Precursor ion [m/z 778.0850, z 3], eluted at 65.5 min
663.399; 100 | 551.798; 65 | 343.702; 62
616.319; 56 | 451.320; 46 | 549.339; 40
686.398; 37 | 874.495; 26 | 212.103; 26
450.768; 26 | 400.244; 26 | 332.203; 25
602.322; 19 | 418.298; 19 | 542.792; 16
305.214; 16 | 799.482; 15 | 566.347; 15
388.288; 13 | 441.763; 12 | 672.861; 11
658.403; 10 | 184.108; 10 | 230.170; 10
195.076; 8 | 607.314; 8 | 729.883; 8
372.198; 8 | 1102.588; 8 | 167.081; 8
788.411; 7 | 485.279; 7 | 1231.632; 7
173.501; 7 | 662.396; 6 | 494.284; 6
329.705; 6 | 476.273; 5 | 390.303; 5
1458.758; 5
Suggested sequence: (+304.21)-LMHLTSDELNPNPDK(+304.21), almost certain
Modifications: a TMTpro tag on the N-terminus and a TMTpro tag on K15; Chemical formula: C89[13C]14H168N22[15N]4O32S; Mass error: -2.5 ppm; Explained intensity: 88%; Bond coverage: 13 of 14; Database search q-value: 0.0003; Protein match: NudC domain-containing protein 1 (Nudcd1, A0A9K3Y8F7); Precursor neutral mass: 2331.233 Da
Fragment annotation: [(184.108, "int NP-CO"), (212.103, "int NP"), (305.214, "intact tag"), (332.203, "y3²⁺"), (343.702, "b3²⁺"), (390.303, "a1"), (400.244, "b4²⁺"), (418.298, "b1"), (441.763, "b5-H2O²⁺"), (450.768, "b5²⁺"), (451.320, "y1"), (485.279, "b6-H2O²⁺"), (494.284, "b6²⁺"), (542.792, "b7-H2O²⁺"), (549.339, "b2"), (551.798, "b7²⁺"), (566.347, "y2"), (607.314, "b8-H2O²⁺"), (616.319, "b8²⁺"), (658.403, "a3"), (663.399, "y3"), (672.861, "b9²⁺"), (686.398, "b3"), (729.883, "b10²⁺"), (799.482, "b4"), (874.495, "y5"), (1102.588, "b7"), (1231.632, "b8"), (1458.758, "b10")]

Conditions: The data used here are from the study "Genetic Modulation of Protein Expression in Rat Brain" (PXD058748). Sample from Rattus norvegicus. Recorded for this sample: material: whole brain. Protein cleavage by trypsin. Instrument: Orbitrap Fusion, HCD.